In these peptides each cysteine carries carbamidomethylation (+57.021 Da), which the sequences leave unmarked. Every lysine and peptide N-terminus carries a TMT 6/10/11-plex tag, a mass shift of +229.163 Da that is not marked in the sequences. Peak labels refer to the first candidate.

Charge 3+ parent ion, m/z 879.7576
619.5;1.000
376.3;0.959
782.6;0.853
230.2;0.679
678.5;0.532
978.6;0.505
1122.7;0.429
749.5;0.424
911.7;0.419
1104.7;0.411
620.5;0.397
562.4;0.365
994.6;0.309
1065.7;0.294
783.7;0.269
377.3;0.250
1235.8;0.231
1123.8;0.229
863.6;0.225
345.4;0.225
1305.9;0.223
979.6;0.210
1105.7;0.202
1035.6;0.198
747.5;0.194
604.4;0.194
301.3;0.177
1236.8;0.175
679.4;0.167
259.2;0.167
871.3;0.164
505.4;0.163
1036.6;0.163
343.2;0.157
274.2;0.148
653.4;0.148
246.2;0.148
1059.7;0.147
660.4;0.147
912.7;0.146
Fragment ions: y4 = 619.5 | y1 = 376.3 | y5 = 782.6 | b4 = 678.5 | b7 = 978.6 | b9 = 1122.7 | b5 = 749.5 | y6 = 911.7 | b9-H2O = 1104.7 | y4 isotope = 620.5 | y3 = 562.4 | y5 isotope = 783.7 | y1 isotope = 377.3 | b10 = 1235.8 | b9 isotope = 1123.8 | b6 = 863.6 | b7 isotope = 979.6 | b8 = 1035.6 | b1 = 301.3 | b10 isotope = 1236.8 | b4 isotope = 679.4 | y2 = 505.4 | b8 isotope = 1036.6 | b4-H2O = 660.4 | y6 isotope = 912.7
Possible identities:
#1 AFTEANDGSLCLAM(ox)EYGGEK (confidence 99%)
Mods: oxidation on M14
Mass error: +0.2 ppm
Bond coverage: 14 of 19
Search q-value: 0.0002
Protein's organism: Homo sapiens
Order taken from the database: F2-E4, C11-M14

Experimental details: Sample source (organism): Homo sapiens. Protease: trypsin. Peptides were fragmented with HCD and the spectra were recorded on Orbitrap Fusion. Fragment m/z values are accurate only to about 0.5.